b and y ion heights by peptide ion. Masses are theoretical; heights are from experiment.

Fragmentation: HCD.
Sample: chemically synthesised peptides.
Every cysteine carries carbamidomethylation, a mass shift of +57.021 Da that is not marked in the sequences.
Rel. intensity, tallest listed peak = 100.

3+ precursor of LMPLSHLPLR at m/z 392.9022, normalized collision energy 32
175.1190/34 y1;
193.1315/5 y3^2;
245.1318/9 b2;
288.2030/4 y2;
318.2030/23 y5^2;
361.7190/30 y6^2;
385.2558/86 y3;
418.2610/17 y7^2;
466.7874/32 y8^2;
498.3398/45 y4;
635.3987/30 y5;
722.4308/100 y6;
835.5148/26 y7

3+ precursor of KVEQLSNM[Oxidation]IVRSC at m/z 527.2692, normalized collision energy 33
179.0485/13 y1;
228.1707/4 b2;
243.1396/1 b4^2;
261.1287/1 y4^2;
266.0805/8 y2;
299.6816/1 b5^2;
317.6707/1 y5^2;
343.1976/2 b6^2;
357.2133/4 b3;
400.2191/1 b7^2;
422.1816/29 y3;
448.2099/1 y7^2;
473.7368/15 b8^2;
485.2718/13 b4;
521.2501/100 y4;
598.3559/10 b5;
634.3341/48 y5;
657.8635/1 b11^2;
685.3879/4 b6;
781.3695/6 y6;
799.4308/15 b7;
895.4124/3 y7;
946.4662/5 b8;
982.4445/2 y8;
1059.5503/1 b9

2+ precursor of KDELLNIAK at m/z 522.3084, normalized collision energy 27
147.1128/28 y1;
218.1499/28 y2;
244.1292/11 b2;
331.2340/6 y3;
357.1951/3 b6^2;
373.1718/6 b3;
413.7371/3 b7^2;
445.2769/11 y4;
449.2556/2 b8^2;
486.2558/4 b4;
558.3610/15 y5;
599.3399/7 b5;
671.4450/14 y6;
713.3828/19 b6;
800.4876/34 y7;
826.4669/20 b7;
897.5040/24 b8;
915.5146/100 y8

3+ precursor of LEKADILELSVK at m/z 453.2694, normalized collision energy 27
147.1128/15 y1;
223.6523/2 y4^2;
243.1339/14 b2;
246.1812/10 y2;
279.1501/12 b5^2;
288.1736/1 y5^2;
333.2133/24 y3;
335.6921/5 b6^2;
344.7156/9 y6^2;
371.2289/2 b3;
392.2342/2 b7^2;
442.2660/3 b4;
446.2973/43 y4;
456.7555/2 b8^2;
556.8135/1 b10^2;
557.2930/37 b5;
558.3372/16 y10^2;
575.3399/100 y5;
606.3477/1 b11^2;
622.8585/16 y11^2;
670.3770/72 b6;
688.4240/38 y6;
783.4611/9 b7;
801.5081/3 y7;
912.5037/5 b8;
916.5350/3 y8;
987.5721/6 y9

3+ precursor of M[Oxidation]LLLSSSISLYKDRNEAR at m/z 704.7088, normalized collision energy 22
175.1190/1 y1;
246.1561/5 y2;
261.1267/36 b2;
323.1750/2 y5^2;
374.2108/47 b3;
487.2949/12 b4;
574.3269/3 b5;
582.8096/1 y9^2;
626.3256/3 y10^2;
645.3427/1 y5;
661.3589/1 b6;
682.8677/3 y11^2;
726.3837/5 y12^2;
769.8997/17 y13^2;
813.4157/71 y14^2;
869.9578/100 y15^2;
926.4998/78 y16^2;
933.9851/5 b16^2;
983.0418/7 y17^2

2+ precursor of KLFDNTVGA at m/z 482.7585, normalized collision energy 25
147.0764/100 y2;
242.1863/2 b2;
246.1448/7 y3;
309.6659/1 b5^2;
347.1925/1 y4;
360.1898/10 b6^2;
389.2547/4 b3;
409.7240/2 b7^2;
438.2347/2 b8^2;
461.2354/1 y5;
504.2816/4 b4;
576.2624/1 y6;
618.3246/6 b5;
719.3723/77 b6;
723.3308/1 y7;
818.4407/90 b7;
875.4622/16 b8

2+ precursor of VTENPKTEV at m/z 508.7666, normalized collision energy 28
118.0863/26 y1;
201.1234/66 b2;
247.1288/2 y2;
287.1658/2 y5^2;
330.1660/6 b3;
335.1819/1 b6^2;
344.1872/1 y6^2;
348.1765/4 y3;
385.7058/1 b7^2;
408.7085/4 y7^2;
444.2089/12 b4;
450.2271/11 b8^2;
459.2324/13 y8^2;
476.2715/11 y4;
541.2617/1 b5;
573.3243/100 y5;
669.3566/7 b6;
687.3672/50 y6;
770.4043/9 b7;
816.4098/73 y7;
899.4469/30 b8;
917.4575/51 y8

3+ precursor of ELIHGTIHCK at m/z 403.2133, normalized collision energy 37
147.1128/18 y1;
222.6048/17 y3^2;
243.1339/6 b2;
279.1469/7 y4^2;
307.1435/100 y2;
329.6707/1 y5^2;
358.1814/3 y6^2;
426.7109/28 y7^2;
444.2024/57 y3;
483.2529/2 y8^2;
550.2984/1 b5;
557.2864/8 y4;
658.3341/3 y5;
715.3556/20 y6;
852.4145/2 y7

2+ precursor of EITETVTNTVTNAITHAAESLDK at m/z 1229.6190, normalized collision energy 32
147.1128/9 y1;
243.1339/15 b2;
262.1397/29 y2;
344.1816/20 b3;
462.2558/48 y4;
473.2242/16 b4;
574.2719/19 b5;
591.2985/23 y5;
662.3356/35 y6;
673.3403/20 b6;
733.3727/36 y7;
774.3880/13 b7;
842.9286/8 y16^2;
870.4316/42 y8;
893.4525/15 y17^2;
971.4792/100 y9;
993.5106/14 y19^2;
1084.5634/33 y10;
1108.5557/26 y21^2;
1155.6005/29 y11;
1269.6433/29 y12;
1370.6910/84 y13;
1469.7594/53 y14;
1570.8071/33 y15;
1684.8501/41 y16;
1785.8977/73 y17;
1867.9396/8 b18;
1884.9662/17 y18

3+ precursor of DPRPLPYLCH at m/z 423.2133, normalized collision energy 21
156.0768/31 y1;
185.0977/3 b3^2;
215.0994/4 y3^2;
233.6241/9 b4^2;
290.1661/15 b5^2;
316.1074/16 y2;
338.6925/23 b6^2;
345.1574/100 y5^2;
369.1881/25 b3;
420.2242/3 b7^2;
429.1915/42 y3;
466.2408/17 b4;
528.2764/7 y8^2;
576.8028/3 y9^2;
579.3250/71 b5;
592.2548/48 y4;
689.3076/56 y5;
839.4410/4 b7

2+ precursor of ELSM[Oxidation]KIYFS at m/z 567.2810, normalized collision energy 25
106.0499/5 y1;
243.1339/28 b2;
253.1183/100 y2;
329.1840/1 y5^2;
330.1660/3 b3;
359.6938/1 b6^2;
402.7017/1 y6^2;
416.1816/9 y3;
446.2177/22 y7^2;
502.7597/6 y8^2;
514.7597/5 b8^2;
529.2657/2 y4;
605.2963/5 b5;
657.3607/16 y5;
718.3804/18 b6;
804.3961/10 y6;
881.4437/43 b7;
891.4280/60 y7;
1028.5121/6 b8

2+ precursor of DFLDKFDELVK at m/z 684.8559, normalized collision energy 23
147.1128/76 y1;
246.1812/55 y2;
263.1026/45 b2;
359.2653/27 y3;
376.1867/23 b3;
488.3079/33 y4;
491.2137/29 b4;
497.2662/20 y8^2;
553.8082/68 y9^2;
562.2689/8 b9^2;
603.3348/9 y5;
611.8032/9 b10^2;
627.3425/100 y10^2;
750.4033/38 y6;
766.3770/8 b6;
878.4982/30 y7;
881.4039/31 b7;
993.5251/46 y8;
1010.4465/27 b8;
1106.6093/21 y9;
1123.5306/50 b9;
1222.5990/56 b10

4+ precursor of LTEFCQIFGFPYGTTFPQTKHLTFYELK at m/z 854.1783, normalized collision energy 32
147.1128/42 y1;
215.1390/35 b2;
260.1969/57 y2;
344.1816/14 b3;
389.2395/9 y3;
491.2500/11 b4;
525.7845/10 y8^2;
552.3028/41 y4;
651.2807/9 b5;
699.3712/20 y5;
724.3773/100 y18^3;
752.9116/64 y12^2;
773.4000/16 y19^3;
779.3392/35 b6;
800.4189/27 y6;
826.4457/45 y13^2;
876.9696/15 y14^2;
892.4233/41 b7;
913.5029/19 y7;
927.4935/25 y15^2;
956.0042/82 y16^2;
1037.5359/58 y17^2;
1039.4917/17 b8;
1050.5619/29 y8;
1086.0623/87 y18^2;
1096.5132/22 b9;
1178.6569/20 y9;
1188.1072/25 y20^2;
1261.6414/14 y21^2;
1504.8158/38 y12

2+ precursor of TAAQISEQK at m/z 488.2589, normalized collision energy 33
147.1128/38 y1;
173.0921/100 b2;
244.1292/21 b3;
275.1714/33 y2;
372.1878/11 b4;
491.2460/55 y4;
604.3301/62 y5;
732.3887/24 y6;
803.4258/92 y7;
874.4629/12 y8